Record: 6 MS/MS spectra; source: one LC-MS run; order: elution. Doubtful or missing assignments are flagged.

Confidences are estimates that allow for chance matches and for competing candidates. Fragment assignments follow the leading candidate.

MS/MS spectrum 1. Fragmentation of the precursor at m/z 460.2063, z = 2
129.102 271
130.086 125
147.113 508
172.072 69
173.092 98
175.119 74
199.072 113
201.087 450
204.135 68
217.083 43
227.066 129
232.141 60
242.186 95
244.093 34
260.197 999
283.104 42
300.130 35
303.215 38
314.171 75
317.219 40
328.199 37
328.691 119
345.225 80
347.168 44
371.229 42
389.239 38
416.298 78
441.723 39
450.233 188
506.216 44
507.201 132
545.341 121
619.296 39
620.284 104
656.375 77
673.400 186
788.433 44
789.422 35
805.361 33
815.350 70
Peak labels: 172.072 is b(2), 175.119 is y(1), 232.141 is y(2), 283.104 is b(3)-NH3, 300.130 is b(3), 347.168 is y(3), 507.201 is y(4), 620.284 is y(5), 805.361 is y(7)
Best hit: NGQIC(+57.02)N(+0.98)GR
Match probability: 90%
Mods: carbamidomethylation on C5 and deamidation on N6
Organism: Dicentrarchus labrax
Residues the ladder does not order: none

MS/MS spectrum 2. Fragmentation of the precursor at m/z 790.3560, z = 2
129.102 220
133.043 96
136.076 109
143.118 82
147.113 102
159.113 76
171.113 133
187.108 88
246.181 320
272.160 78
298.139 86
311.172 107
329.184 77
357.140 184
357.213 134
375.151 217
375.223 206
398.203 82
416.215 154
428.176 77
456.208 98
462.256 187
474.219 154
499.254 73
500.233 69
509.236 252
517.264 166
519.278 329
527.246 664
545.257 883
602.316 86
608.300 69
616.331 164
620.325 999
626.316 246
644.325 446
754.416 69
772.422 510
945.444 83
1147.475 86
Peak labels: 133.043 is immonium C(cam), 1147.475 is b(10)
Best hit: ISHTGFC(+57.02)ETNLSVD
Match probability: 55%

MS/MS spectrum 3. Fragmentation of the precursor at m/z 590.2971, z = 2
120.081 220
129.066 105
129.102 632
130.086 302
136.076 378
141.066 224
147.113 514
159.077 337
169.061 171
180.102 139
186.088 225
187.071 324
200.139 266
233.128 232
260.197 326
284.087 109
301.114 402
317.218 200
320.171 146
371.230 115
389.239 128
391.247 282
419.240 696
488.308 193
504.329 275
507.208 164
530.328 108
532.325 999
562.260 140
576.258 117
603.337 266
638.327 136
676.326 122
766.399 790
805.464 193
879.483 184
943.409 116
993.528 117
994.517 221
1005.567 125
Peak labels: 129.102 is y(1)-H2O, 130.086 is y(1)-NH3, 136.076 is immonium Y, 147.113 is y(1), 169.061 is b(2)-NH3, 186.088 is b(2), 260.197 is y(2), 284.087 is b(3)-NH3, 301.114 is b(3), 371.230 is y(3)-H2O, 389.239 is y(3), 488.308 is y(4), 507.208 is int. N(+0.98)IYD, 603.337 is y(5), 766.399 is y(6), 879.483 is y(7), 994.517 is y(8)
Best hit: GQN(+0.98)IYDVELK
Match probability: 70%
Other possibilities: GQ(+0.98)NIYDVELK [25%]
The doubt is over which residue is modified.

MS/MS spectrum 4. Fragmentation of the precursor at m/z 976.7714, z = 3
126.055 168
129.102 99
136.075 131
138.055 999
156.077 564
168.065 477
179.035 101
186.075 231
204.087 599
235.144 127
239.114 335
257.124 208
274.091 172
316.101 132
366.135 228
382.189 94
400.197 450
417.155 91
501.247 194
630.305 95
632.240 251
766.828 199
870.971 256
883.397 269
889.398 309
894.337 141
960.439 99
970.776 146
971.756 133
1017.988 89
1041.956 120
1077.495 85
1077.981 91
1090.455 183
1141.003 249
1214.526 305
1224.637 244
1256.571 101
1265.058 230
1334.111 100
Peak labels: 136.075 is immonium Y, 156.077 is y(1), 235.144 is a(2), 239.114 is y(2)-H2O, 257.124 is y(2), 382.189 is b(3)-H2O, 400.197 is b(3), 417.155 is y(3), 501.247 is b(4), 630.305 is b(5)-H2O, 632.240 is y(6), 766.828 is y(14)(2+), 889.398 is y(25)(3+), 894.337 is y(8), 970.776 is precursor-H2O(3+), 1017.988 is b(19)(2+), 1090.455 is y(10), 1141.003 is y(22)(2+), 1214.526 is y(23)(2+), 1256.571 is b(24)(2+), 1265.058 is y(24)(2+)
Best hit: YVHTFGAAYSAIDGNRDPVFDAGSC(+57.02)TH
Match probability: 90%
Mods: carbamidomethylation on C25
Organism: Dicentrarchus labrax
Residues the ladder does not order: Y1-V2, G6-D13, G14-D17, P18-V19, F20-D21, A22-S24

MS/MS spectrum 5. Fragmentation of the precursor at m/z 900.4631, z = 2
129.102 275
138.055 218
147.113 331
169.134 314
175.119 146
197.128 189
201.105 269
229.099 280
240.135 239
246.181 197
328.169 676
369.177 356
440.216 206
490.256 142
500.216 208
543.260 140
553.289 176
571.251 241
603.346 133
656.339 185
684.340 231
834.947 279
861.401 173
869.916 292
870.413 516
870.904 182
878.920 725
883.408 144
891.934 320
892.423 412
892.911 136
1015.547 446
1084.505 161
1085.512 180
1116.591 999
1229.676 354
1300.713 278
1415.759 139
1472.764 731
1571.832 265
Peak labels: 129.102 is y(1)-H2O, 147.113 is y(1), 169.134 is int. PV-CO, 197.128 is int. PV, 201.105 is a(2), 229.099 is b(2), 246.181 is y(2), 328.169 is b(3), 369.177 is int. PVGD, 440.216 is int. PVGDA, 490.256 is y(4), 500.216 is b(5), 543.260 is a(6), 571.251 is b(6), 684.340 is b(7), 834.947 is y(16)(2+), 1015.547 is y(9), 1084.505 is b(11), 1085.512 is b(11) iso1, 1116.591 is y(10), 1229.676 is y(11), 1300.713 is y(12), 1472.764 is y(14), 1571.832 is y(15)
Best hit: MPVGDAITGNQILDQ(+0.98)VK
Match probability: 98%
Mods: deamidation on Q15
Organism: Dicentrarchus labrax
Residues the ladder does not order: G4-D5, G9-Q11, D14-Q15

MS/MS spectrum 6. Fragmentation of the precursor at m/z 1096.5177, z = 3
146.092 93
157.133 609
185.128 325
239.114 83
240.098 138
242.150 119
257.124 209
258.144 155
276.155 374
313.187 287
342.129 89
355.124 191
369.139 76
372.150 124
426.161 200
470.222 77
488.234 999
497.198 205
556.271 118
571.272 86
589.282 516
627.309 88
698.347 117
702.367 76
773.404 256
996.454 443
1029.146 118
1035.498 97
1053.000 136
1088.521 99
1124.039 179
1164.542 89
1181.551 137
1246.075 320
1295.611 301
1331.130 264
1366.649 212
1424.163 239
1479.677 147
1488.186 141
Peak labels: 242.150 is b(2), 258.144 is y(2)-H2O, 276.155 is y(2), 627.309 is b(5)
Best hit: QLQQELDKQTTENNNLQYEYSSLQDEK picked at isotope +1
Match probability: 55%

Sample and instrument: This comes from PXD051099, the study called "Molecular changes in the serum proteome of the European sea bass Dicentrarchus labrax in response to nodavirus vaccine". Derived from Dicentrarchus labrax. The protease used was trypsin. Instrument for these spectra: Orbitrap Exploris 480.